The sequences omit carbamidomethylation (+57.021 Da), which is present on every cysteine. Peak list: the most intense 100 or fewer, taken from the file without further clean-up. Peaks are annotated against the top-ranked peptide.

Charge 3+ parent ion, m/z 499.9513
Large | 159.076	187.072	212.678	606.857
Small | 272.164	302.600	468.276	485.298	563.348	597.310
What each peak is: {"159.076": "a2", "187.072": "b2", "468.276": "y4-NH3", "485.298": "y4", "563.348": "y10 2+", "597.310": "y5-NH3", "606.857": "y11 2+"}
Rank 1: DAVSALTLLEGRPR
Confidence: probable
Molecular formula: C64H112N20O21 | Theoretical neutral mass: 1496.8311 Da | Precursor error: +0.7 ppm | Order not fixed by the main ion series: D1-A2, A5-E10, G11-R14

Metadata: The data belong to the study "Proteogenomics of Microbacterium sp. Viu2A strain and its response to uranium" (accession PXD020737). Organism(s): Microbacterium sp. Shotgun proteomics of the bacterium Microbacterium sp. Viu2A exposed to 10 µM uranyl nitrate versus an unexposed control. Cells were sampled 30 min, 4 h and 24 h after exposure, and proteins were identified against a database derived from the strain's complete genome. The sample: strain: Viu2A. Proteolysis was carried out with trypsin. Acquisition instrument: Q Exactive HF.